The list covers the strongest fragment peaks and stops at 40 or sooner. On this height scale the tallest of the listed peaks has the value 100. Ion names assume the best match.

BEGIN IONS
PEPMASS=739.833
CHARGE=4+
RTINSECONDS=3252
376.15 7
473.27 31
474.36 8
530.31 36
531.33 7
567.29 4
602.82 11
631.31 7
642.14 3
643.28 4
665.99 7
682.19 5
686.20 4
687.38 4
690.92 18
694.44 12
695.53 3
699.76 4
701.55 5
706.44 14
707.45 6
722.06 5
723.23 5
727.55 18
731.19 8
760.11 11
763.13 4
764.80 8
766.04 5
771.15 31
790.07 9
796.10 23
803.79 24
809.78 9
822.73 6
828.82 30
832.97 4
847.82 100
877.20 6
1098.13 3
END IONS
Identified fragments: 376.15 is y1 +K[+229.1629] | 473.27 is y2 +P | 530.31 is y3 +G | 643.28 is y4 +L | 764.80 is y13^2 | 731.19 is b4 | 602.82 is b9^2 | 687.38 is y12-98^2 | 694.44 is b12-98^2 | 727.55 is y12-18^2 or y5-17 | 531.33 is y3 13C
Leading candidate: [+229.1629]-DEEQSEADAGS[+79.9663]GPPT[+79.9663]PGPTTLGPK[+229.1629]
Confidence in the match: 35%
Close rivals: [+229.1629]-DEEQS[+79.9663]EADAGSGPPT[+79.9663]PGPTTLGPK[+229.1629], 15%; [+229.1629]-DEEQSEADAGS[+79.9663]GPPTPGPTT[+79.9663]LGPK[+229.1629], 10%; [+229.1629]-DEEQSEADAGS[+79.9663]GPPTPGPT[+79.9663]TLGPK[+229.1629], 10%

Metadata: The material is from Homo sapiens. Experimental condition: strain: HEK293T; material: cells; extract: phosphopeptide enrichment (Fe-NTA); fraction: 2. Protease used: trypsin. The measurements used Orbitrap Fusion Lumos as the mass spectrometer and CID for fragmentation. Fragment masses are of low resolution, good to about 0.5 m/z.